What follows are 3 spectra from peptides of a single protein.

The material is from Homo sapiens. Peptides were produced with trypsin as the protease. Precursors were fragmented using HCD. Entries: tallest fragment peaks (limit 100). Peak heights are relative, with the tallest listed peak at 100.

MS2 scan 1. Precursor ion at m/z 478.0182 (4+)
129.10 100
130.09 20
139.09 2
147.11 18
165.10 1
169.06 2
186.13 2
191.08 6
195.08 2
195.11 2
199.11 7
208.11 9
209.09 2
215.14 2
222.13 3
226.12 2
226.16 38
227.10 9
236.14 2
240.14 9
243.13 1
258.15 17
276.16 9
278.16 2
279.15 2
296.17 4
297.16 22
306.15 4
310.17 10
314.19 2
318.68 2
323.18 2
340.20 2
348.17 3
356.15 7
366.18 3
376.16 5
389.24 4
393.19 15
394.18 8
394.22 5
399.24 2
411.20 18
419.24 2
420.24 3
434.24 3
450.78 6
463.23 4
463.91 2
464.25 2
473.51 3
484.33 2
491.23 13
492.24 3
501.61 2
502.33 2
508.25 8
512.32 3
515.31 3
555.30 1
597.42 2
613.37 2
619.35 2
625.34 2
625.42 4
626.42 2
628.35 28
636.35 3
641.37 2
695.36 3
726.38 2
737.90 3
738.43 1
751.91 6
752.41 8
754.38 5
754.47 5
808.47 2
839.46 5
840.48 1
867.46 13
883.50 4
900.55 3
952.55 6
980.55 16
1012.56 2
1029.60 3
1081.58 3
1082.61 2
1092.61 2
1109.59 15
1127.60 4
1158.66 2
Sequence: EGKNPKPEELREIIEK
How sure: almost certain
Ions assigned: 129.10 y(1)-H2O+ | 130.09 y(1)-NH3+ | 147.11 y(1)+ | 169.06 b(2)-H2O+ | 258.15 y(2)-H2O+ | 276.16 y(2)+ | 297.16 b(3)-H2O+ | 318.68 b(6)-H2O++ | 340.20 internal-KNP | 356.15 internal-PEE | 389.24 y(3)+ | 399.24 internal-ELR | 411.20 b(4)-H2O+ | 419.24 y(10)+++ | 450.78 y(7)++ | 473.51 p-H2O++++ | 502.33 y(4)+ | 508.25 b(5)-H2O+ | 512.32 internal-LREI | 515.31 y(8)++ | 613.37 y(5)-H2O+ | 619.35 y(10)-H2O++ | 625.34 internal-PEELR | 628.35 y(10)++ | 636.35 b(6)-H2O+ | 695.36 b(12)-H2O++ | 751.91 b(13)-H2O++ | 752.41 b(13)-NH3++ | 754.38 internal-PEELRE | 900.55 y(7)+ | 1012.56 y(8)-NH3+ | 1029.60 y(8)+ | 1158.66 y(9)+

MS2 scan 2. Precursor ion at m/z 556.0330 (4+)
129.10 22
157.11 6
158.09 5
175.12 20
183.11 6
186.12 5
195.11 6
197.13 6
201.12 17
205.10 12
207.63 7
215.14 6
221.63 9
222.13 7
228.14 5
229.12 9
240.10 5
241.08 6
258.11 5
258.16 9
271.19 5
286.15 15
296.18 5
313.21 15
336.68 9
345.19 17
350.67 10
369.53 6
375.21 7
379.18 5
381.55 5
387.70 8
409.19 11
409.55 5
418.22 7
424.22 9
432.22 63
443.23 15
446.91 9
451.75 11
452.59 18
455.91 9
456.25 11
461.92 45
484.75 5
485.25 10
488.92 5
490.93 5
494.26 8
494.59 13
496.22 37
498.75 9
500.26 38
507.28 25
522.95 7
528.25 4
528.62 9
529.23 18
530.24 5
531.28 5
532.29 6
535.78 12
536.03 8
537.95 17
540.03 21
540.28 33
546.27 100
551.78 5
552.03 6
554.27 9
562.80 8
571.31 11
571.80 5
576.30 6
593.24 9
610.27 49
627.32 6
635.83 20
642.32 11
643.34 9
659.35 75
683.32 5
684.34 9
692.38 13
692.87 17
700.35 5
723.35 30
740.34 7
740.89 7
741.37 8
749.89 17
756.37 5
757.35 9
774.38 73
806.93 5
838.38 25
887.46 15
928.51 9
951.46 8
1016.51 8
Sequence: RREEEGKKQELDLNSSM[Oxidation]R
How sure: almost certain
Ions assigned: 157.11 b(2)++ | 158.09 y(1)-NH3+ | 175.12 y(1)+ | 205.10 y(3)++ | 221.63 b(3)++ | 240.10 y(4)-NH3++ | 258.16 y(2)-CH4SO+ | 286.15 b(4)++ | 296.18 b(2)-NH3+ | 313.21 b(2)+ | 345.19 y(3)-CH4SO+ | 350.67 b(5)++ | 379.18 b(6)++ | 409.19 y(3)+ | 424.22 b(10)+++ | 432.22 y(4)-CH4SO+ | 443.23 b(7)++ | 456.25 internal-LDLN | 461.92 b(11)+++ | 488.92 y(12)+++ | 496.22 y(4)+ | 500.26 b(12)+++ | 507.28 b(8)++ | 537.95 b(13)+++ | 540.03 p-CH4SO++++ | 540.28 p-CH4SO++++ 13C | 546.27 y(5)-CH4SO+ | 551.78 p-NH3++++ | 552.03 p-NH3++++ 13C | 554.27 b(4)-NH3+ | 562.80 b(9)-NH3++ | 571.31 b(9)++ | 593.24 y(5)-NH3+ | 610.27 y(5)+ | 627.32 b(10)-NH3++ | 635.83 b(10)++ | 659.35 y(6)-CH4SO+ | 683.32 b(5)-NH3+ | 692.38 b(11)++ | 692.87 b(11)++ 13C | 700.35 b(5)+ | 723.35 y(6)+ | 740.34 b(6)-NH3+ | 740.89 b(12)-H2O++ | 741.37 b(12)-NH3++ | 749.89 b(12)++ | 757.35 b(6)+ | 774.38 y(7)-CH4SO+ | 838.38 y(7)+ | 887.46 y(8)-CH4SO+ | 951.46 y(8)+ | 1016.51 y(9)-CH4SO+

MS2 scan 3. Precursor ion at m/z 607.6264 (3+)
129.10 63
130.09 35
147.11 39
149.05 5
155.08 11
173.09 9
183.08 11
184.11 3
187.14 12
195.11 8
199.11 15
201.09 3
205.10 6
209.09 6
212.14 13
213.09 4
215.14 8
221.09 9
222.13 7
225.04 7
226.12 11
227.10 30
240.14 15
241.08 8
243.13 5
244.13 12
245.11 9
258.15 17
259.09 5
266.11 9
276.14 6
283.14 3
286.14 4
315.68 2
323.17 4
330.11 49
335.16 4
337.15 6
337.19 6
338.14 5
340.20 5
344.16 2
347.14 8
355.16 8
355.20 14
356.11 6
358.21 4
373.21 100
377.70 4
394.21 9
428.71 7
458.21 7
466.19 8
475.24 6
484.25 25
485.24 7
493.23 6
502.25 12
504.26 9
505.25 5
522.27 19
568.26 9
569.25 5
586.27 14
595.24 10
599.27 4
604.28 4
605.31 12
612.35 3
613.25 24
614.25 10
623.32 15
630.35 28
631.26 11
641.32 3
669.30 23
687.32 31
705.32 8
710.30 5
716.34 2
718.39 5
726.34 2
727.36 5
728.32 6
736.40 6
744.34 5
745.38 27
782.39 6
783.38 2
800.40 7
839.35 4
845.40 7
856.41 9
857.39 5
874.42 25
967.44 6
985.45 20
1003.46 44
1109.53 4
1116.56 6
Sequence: EAM[Oxidation]KQTIEEDKEPEK
How sure: almost certain
Ions assigned: 129.10 y(1)-H2O+ | 130.09 y(1)-NH3+ | 147.11 y(1)+ | 173.09 a(2)+ | 183.08 b(2)-H2O+ | 187.14 internal-TI-CO | 199.11 internal-EP-CO | 201.09 b(2)+ | 209.09 internal-EP-H2O | 215.14 internal-TI | 227.10 internal-EP | 241.08 internal-EE-H2O | 243.13 internal-IE | 244.13 internal-DK | 258.15 y(2)-H2O+ | 259.09 internal-EE | 276.14 internal-M[Oxidation]K | 315.68 y(5)++ | 330.11 b(3)-H2O+ | 340.20 internal-KQT-H2O | 344.16 b(6)-H2O++ | 355.20 y(3)-H2O+ | 358.21 internal-KQT | 373.21 y(3)+ | 428.71 y(7)-H2O++ | 458.21 b(4)-H2O+ | 475.24 internal-AM[Oxidation]KQ | 493.23 y(8)-H2O++ | 502.25 y(4)+ | 505.25 internal-M[Oxidation]KQT | 586.27 b(5)-H2O+ | 604.28 b(5)+ | 630.35 y(5)+ | 641.32 b(6)-CH4SO+ | 687.32 b(6)-H2O+ | 705.32 b(6)+ | 727.36 y(6)-H2O+ | 745.38 y(6)+ | 800.40 b(7)-H2O+ | 856.41 y(7)-H2O+ | 857.39 y(7)-NH3+ | 874.42 y(7)+ | 985.45 y(8)-H2O+ | 1003.46 y(8)+ | 1116.56 y(9)+

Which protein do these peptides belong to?
Protein PALS1 (PALS1, Q8N3R9).

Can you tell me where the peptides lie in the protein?
RREEEGKKQELDLNSSMR (69-86), EAMKQTIEEDKEPEK (417-431), EGKNPKPEELREIIEK (612-627).

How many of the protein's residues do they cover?
49 of its 675 residues (7%).